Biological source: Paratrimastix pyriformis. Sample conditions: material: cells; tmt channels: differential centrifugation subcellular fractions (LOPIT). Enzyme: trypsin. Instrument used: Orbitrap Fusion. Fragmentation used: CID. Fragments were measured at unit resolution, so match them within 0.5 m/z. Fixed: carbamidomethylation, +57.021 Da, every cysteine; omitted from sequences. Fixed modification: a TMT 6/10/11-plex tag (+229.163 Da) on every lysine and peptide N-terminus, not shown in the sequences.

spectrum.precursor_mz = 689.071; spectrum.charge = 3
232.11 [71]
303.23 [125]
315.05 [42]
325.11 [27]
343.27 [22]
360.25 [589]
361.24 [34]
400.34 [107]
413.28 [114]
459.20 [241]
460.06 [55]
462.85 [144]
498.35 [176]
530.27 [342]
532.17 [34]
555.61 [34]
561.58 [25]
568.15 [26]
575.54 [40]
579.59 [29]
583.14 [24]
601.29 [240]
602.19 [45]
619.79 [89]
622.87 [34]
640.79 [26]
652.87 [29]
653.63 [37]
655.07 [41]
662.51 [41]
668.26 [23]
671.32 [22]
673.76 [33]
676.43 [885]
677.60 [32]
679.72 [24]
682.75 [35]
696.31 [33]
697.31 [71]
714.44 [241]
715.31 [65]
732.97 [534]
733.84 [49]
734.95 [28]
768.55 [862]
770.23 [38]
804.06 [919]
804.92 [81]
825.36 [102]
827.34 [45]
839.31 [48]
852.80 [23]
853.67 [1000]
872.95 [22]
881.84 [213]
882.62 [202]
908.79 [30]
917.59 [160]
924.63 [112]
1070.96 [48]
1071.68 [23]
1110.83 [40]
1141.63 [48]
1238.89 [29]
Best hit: GLPTVAGVADQILAAVGAGR
Posterior probability: 99%
Molecular formula: C88[13C]4H158N25[15N]O27 | Share of listed intensity explained: 83% | Bond coverage: 12 of 19 | Taxon: Paratrimastix pyriformis | Cleavage: one end was not made by the enzyme | Order not fixed by the main ion series: G1-L2, P3-G7, D10-Q11, G19-R20
Ions assigned:
mz,ion
853.67,b16^2
804.06,b15^2
676.43,b12^2
768.55,b6 or b14^2
360.25,y4
732.97,b13^2
530.27,y6
714.44,y8
459.20,y5
601.29,y7
881.84,b17^2 or y19-17^2
498.35,b9^2
917.59,b18^2
462.85,b8^2
303.23,y3
413.28,b7^2
924.63,b8
400.34,b2
825.36,b7
619.79,b11^2
232.11,y2
715.31,y8 iso1
460.06,y5 iso1
1141.63,y12
602.19,y7 iso1
361.24,y4 iso1